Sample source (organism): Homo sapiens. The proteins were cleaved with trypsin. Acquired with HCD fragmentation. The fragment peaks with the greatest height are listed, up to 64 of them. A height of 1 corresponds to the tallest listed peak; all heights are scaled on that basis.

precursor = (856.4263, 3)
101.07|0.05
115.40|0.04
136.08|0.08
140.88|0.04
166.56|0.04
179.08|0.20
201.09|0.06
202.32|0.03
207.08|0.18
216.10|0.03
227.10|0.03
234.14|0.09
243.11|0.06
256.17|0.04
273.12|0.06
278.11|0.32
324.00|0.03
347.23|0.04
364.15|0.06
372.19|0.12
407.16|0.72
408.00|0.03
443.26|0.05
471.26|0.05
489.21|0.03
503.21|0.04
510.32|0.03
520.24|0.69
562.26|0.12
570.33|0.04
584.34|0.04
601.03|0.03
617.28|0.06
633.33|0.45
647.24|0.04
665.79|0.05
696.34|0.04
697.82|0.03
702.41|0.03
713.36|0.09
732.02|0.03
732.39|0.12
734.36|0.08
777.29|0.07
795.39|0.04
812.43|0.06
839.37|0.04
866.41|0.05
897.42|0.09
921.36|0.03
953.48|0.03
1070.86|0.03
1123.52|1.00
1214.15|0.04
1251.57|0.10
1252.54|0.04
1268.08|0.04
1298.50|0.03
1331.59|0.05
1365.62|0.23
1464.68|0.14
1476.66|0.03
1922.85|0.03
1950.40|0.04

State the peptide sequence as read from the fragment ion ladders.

The precursor ion (m/z 856.4263, charge 3+) has a neutral mass of 2566.257 Da.

y series | from C-terminus | start H2O + H+ (19.018):
y2 234.14: +215.12 = a gap that may be K + S (this step gives no order)
y3 347.23: +113.09 = L/I
y(n) 734.36: +387.13 = an unassigned stretch
y(n) 897.42: +163.06 = Y
y(n) 1123.52: +226.10 = a gap that may be E + P (this step gives no order)
y(n) 1251.57: +128.05 = Q
y(n) 1365.62: +114.05 = N
y(n) 1464.68: +99.06 = V
MH+ exceeds the last y ion by 1102.58, corresponding to an unassigned stretch

b ladder, read from the N-terminal end, beginning with a proton (1.007):
b1 207.08: +206.07 = Y with the terminal +43.01
b2 278.11: +71.03 = A
b3 407.16: +129.05 = E
b4 520.24: +113.08 = L/I
b5 633.33: +113.09 = L/I
b6 732.39: +99.06 = V

b 732.39 plus y 1464.68 differs from the neutral mass plus two protons by 371.20 = an unassigned stretch

That gives [Carbamyl]-YAELLV[gap 371.20]VNQ[gap 226.10]Y[gap 387.13]L[gap 215.12]; these steps do not settle the rest. Leu and Ile weigh the same, so both are written L.

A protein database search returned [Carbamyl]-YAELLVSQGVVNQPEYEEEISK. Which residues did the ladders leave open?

Gap 371.20 -> SQGV (371.180)
Gap 226.10 -> PE (226.095)
Gap 387.13 -> EEE (387.128)
Gap 215.12 -> SK (215.127)
Peptide mass: 2566.244 Da (calculated).

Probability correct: 0.99
Annotated peaks: 101.07 = immonium Q, 136.08 = immonium Y, 179.08 = a1, 201.09 = internal AE, 207.08 = b1, 216.10 = internal SQ, 227.10 = internal PE, 234.14 = y2, 243.11 = internal NQ, 256.17 = internal GVV, 273.12 = internal SQG, 278.11 = b2, 347.23 = y3, 372.19 = internal VSQG, 407.16 = b3, 520.24 = b4, 562.26 = y9²⁺, 617.28 = y10-H2O²⁺, 633.33 = b5, 732.39 = b6, 734.36 = y6, 777.29 = internal PEYEEE, 866.41 = y15-NH3²⁺, 897.42 = y7, 1123.52 = y9, 1251.57 = y10, 1365.62 = y11, 1464.68 = y12